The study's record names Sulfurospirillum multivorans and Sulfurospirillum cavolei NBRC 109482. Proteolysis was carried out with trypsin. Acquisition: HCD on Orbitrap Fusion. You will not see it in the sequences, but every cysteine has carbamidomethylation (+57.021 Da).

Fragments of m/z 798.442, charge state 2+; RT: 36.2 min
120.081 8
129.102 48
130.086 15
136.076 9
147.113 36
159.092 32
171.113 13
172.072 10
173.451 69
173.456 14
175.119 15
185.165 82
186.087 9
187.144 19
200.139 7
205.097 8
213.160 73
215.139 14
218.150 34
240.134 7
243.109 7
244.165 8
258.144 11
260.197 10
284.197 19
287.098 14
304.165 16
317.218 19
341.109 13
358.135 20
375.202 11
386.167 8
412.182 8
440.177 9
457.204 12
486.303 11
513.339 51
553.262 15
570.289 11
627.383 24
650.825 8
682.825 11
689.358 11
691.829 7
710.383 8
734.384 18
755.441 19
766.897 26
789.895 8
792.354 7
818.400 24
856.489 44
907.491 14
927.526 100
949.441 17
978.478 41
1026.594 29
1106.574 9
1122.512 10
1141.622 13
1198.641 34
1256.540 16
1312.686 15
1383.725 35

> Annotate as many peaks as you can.
927.526 y9
185.165 a2
213.160 b2
513.339 y5
129.102 y1-H2O
856.489 y8
147.113 y1
1383.725 y14
1198.641 y12
218.150 y2
1026.594 y10
627.383 y6
358.135 internal-ANGD
317.218 y3
755.441 y7
284.197 b3
130.086 y1-NH3
1312.686 y13
553.262 b6-NH3
287.098 internal-NGD
1141.622 y11
171.113 internal-VA
570.289 b6
172.072 internal-NG
186.087 internal-AN
386.167 internal-NGDV
200.139 y2-H2O
243.109 internal-QN

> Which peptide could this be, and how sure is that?
IVANGDVATQNPVVAK
P(correct): 0.99
Not ruled out: none

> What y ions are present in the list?
y1, y2, y3, y5, y6, y7, y8, y9, y10, y11, y12, y13 and y14.

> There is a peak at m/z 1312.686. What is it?
m/z 1312.686 = y13; the last 13 residues (NGDVATQNPVVAK), charge 1+.

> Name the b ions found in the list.
b2, b3 and b6.

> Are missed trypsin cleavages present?
No, none.